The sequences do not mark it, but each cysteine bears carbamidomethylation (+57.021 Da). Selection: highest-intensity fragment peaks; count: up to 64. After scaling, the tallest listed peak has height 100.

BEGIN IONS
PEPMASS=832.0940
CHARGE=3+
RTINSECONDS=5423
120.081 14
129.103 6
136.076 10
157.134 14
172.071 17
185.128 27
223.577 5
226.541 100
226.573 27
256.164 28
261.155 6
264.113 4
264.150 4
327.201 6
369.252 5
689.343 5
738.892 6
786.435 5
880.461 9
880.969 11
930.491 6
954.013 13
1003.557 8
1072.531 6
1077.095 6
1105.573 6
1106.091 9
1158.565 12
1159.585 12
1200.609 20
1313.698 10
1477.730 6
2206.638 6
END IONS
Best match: ALALAYDQTAYIGAAALQHFTER (prob. 0.90)
PTMs: none; Formula: C113H172N30O34; Precursor mass error: -2.0 ppm; Explained intensity: 35%; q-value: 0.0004; Protein match: SCD domain-containing protein (FOMPIDRAFT_1116844, S8EG01); Residues: 430-452; Precursor neutral mass: 2493.260 Da
Explained peaks: 120.081 = imm F | 136.076 = imm Y | 157.134 = a_2 | 185.128 = b_2 | 256.164 = b_3 | 327.201 = internal AAAL | 369.252 = b_4 | 689.343 = y_5 | 738.892 = y_13²⁺ | 930.491 = y_7 | 1200.609 = y_11 | 1313.698 = y_12

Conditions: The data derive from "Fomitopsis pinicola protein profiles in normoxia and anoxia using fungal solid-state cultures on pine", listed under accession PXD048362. This sample is of Fomitopsis pinicola origin. The digest was prepared with trypsin. Which instrument? Orbitrap Exploris 480.